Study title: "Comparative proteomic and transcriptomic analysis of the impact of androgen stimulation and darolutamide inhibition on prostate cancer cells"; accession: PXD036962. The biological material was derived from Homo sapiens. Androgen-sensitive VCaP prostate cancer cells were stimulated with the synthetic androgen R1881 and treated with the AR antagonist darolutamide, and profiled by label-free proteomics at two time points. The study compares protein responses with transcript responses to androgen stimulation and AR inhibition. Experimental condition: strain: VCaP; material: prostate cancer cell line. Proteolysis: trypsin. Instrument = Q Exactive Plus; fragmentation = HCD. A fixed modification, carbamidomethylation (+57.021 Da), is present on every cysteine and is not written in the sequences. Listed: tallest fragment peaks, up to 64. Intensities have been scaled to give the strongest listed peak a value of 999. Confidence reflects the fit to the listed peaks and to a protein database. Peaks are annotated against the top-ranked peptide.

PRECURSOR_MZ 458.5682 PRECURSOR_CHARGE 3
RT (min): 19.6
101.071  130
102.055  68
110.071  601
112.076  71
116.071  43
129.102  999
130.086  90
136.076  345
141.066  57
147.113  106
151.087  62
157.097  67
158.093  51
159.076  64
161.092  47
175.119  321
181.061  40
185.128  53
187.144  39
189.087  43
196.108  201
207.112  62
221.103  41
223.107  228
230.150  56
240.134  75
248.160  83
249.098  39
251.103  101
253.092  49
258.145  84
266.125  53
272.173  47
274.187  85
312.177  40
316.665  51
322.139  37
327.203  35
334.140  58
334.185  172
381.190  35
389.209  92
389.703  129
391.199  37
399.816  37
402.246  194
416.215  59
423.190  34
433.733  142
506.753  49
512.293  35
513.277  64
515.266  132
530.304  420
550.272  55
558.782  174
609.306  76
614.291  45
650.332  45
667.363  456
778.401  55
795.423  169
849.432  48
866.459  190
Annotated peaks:
175.119: y1
274.187: y2
402.246: y3
530.304: y4
667.363: y5
334.185: y5++
795.423: y6
866.459: y7
433.733: y7++
515.266: y8++
558.782: y9++
609.306: y10++
157.097: b1
258.145: b2
158.093: y1-NH3
512.293: y4-H2O
513.277: y4-NH3
650.332: y5-NH3
778.401: y6-NH3
389.703: y6-NH3++
849.432: y7-NH3
506.753: y8-NH3++
550.272: y9-NH3++
240.134: b2-H2O
129.102: a1
230.150: a2
161.092: internal-TS-CO
189.087: internal-TS
223.107: internal-SY-CO
251.103: internal-SY
266.125: internal-QH
322.139: internal-SYA
423.190: internal-TSYA
101.071: Q immonium
110.071: H immonium
136.076: Y immonium
Peptide candidates:
* (fo)-KTSYAQHQQVR: 60%
* K(fo)TSYAQHQQVR: 25%
Positional isomers that this scan does not fully resolve.
Protein: Small ribosomal subunit protein eS1 (RPS3A, P61247)
Location: 152-162
Protein's organism: Homo sapiens